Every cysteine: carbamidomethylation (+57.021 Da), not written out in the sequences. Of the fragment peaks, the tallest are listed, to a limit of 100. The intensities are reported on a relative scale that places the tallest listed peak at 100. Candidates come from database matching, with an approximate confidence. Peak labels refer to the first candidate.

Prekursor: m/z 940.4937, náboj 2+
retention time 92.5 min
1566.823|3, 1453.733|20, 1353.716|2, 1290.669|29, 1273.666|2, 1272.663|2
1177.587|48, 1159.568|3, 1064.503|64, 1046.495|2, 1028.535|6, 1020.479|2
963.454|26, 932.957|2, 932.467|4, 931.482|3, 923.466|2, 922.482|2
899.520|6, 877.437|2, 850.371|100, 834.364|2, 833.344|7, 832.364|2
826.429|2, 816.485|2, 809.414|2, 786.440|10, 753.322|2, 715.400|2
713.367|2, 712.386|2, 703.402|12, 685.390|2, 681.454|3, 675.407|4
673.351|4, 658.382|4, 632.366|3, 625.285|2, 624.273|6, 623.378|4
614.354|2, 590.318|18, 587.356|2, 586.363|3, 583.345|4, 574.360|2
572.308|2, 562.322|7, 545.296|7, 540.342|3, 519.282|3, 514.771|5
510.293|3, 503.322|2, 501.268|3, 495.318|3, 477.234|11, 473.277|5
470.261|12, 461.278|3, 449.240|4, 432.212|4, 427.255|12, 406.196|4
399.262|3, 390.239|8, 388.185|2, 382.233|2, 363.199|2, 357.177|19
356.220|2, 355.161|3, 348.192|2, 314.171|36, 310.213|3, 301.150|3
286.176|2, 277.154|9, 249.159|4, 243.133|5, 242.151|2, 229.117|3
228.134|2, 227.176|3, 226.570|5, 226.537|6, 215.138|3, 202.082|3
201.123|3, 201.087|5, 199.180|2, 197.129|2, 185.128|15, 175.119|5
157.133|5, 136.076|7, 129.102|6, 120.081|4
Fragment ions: 175.119 y1 | 363.199 y3 | 624.273 y5 | 753.322 y6 | 850.371 y7 | 963.454 y8 | 1064.503 y9 | 1177.587 y10 | 1290.669 y11 | 1453.733 y12 | 1566.823 y13 | 185.128 b2 | 314.171 b3 | 427.255 b4 | 590.318 b5 | 703.402 b6 | 816.485 b7 | 832.364 y7-18 | 833.344 y7-17 | 1046.495 y9-18 | 1159.568 y10-18 | 1272.663 y11-18 | 572.308 b5-18 | 685.390 b6-18 | 899.520 b8-18 | 157.133 a2 | 286.176 a3 | 399.262 a4 | 562.322 a5 | 675.407 a6 | 931.482 prec-18^2+ | 197.129 LT-18 internal | 199.180 LL-28 internal | 201.087 AE internal | 215.138 LT internal | 227.176 LL internal | 243.133 EL internal | 249.159 LY-28 internal | 277.154 LY internal | 388.185 ELY-18 internal | 390.239 LYL internal | 406.196 ELY internal | 477.234 AELY internal | 503.322 LYLL internal | 519.282 ELYL internal | 136.076 imm Y | 1273.666 y11-18 iso1
Rank 1: IAELYLLTIPETCSTR, near certain, 99%
Molecular formula: C83H138N20O27S; From protein: Nucleoside-diphosphate sugar epimerase (Ferpe_0076, H9U9P5); Species: Fervidobacterium pennivorans; Precursor neutral mass: 1878.973 Da; Order taken from the database: I1-A2, T12-C13, S14-T15

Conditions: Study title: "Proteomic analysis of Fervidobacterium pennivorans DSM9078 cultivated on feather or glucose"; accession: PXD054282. organism=Fervidobacterium pennivorans DSM 9078. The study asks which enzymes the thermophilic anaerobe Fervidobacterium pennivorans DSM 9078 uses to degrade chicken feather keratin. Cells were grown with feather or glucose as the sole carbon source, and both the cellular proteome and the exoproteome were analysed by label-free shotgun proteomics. Digested with trypsin. These spectra were measured on Orbitrap Exploris 480.